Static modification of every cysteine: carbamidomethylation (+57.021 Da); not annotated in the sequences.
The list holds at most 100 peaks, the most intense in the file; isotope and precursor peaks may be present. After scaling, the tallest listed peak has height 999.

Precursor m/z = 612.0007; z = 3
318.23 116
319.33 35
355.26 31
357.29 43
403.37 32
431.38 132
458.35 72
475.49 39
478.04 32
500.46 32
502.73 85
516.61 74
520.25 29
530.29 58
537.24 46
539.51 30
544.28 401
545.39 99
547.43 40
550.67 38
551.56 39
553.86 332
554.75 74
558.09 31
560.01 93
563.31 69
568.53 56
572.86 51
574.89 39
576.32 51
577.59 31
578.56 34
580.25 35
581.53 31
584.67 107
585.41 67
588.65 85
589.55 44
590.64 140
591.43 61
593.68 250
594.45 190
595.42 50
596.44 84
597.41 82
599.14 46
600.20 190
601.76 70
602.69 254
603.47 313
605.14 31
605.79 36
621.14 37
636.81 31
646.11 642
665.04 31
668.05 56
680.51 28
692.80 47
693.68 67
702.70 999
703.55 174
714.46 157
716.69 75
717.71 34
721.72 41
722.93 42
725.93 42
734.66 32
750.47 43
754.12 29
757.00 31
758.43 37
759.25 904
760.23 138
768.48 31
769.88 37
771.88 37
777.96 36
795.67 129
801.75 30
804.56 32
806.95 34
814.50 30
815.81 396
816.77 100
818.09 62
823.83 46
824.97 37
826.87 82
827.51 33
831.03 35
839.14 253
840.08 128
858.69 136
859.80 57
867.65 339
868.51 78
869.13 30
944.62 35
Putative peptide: GFLIIATPFASGFDHLK - 75% / something else - 25%
Fragment assignments: 646.11: y12²⁺, 702.70: y13²⁺, 759.25: y14²⁺, 815.81: y15²⁺, 318.23: b3, 431.38: b4, 588.65: b12²⁺, 544.28: b5 or y15³⁺, 560.01: y10²⁺ or b11²⁺

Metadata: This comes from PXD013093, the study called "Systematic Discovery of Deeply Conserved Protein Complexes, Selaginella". Sample origin: Selaginella moellendorffii. Recorded for this sample: run type: fraction series; material: green tissue; extract: native protein extract, size exclusion chromatography; fraction: SEC fraction 30. The protease used was trypsin. The spectra were recorded on Orbitrap Fusion Lumos. MS2 resolution: low (0.5 m/z tolerance).